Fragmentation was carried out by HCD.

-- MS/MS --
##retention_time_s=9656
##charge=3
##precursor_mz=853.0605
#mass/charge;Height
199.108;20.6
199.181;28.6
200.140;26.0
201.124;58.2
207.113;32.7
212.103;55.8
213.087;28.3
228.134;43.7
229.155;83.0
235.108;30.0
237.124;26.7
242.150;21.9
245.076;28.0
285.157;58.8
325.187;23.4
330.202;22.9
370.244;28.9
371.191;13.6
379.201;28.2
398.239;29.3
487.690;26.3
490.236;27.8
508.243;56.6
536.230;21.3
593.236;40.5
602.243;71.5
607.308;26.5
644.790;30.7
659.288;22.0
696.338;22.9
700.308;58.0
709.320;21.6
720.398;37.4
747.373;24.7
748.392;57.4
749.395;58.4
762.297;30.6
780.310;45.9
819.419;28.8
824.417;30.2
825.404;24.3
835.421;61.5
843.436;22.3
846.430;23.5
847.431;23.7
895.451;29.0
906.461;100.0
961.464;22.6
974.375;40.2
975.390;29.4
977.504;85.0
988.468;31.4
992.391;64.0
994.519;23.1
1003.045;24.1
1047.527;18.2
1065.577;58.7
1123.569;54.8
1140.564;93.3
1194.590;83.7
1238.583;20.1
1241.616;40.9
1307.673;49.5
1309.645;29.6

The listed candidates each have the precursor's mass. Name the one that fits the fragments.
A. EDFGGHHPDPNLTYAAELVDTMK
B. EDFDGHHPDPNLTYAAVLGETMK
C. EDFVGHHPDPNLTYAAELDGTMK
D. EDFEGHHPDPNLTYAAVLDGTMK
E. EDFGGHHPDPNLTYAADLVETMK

E.

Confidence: secure, 99%
Peak identities:
m/z 906.461: y8
m/z 1140.564: y10
m/z 977.504: y9
m/z 602.243: b11++
m/z 992.391: b9
m/z 835.421: y7
m/z 700.308: b13-H2O++
m/z 508.243: y4
m/z 780.310: b7
m/z 1241.616: y11
m/z 593.236: b11-H2O++
m/z 974.375: b9-H2O
m/z 720.398: y6
m/z 762.297: b7-H2O
m/z 379.201: y3
m/z 245.076: b2
m/z 490.236: y4-H2O
m/z 607.308: y5
m/z 487.690: b9-H2O++
m/z 325.187: int. PNL
m/z 709.320: b13++
m/z 371.191: int. AADL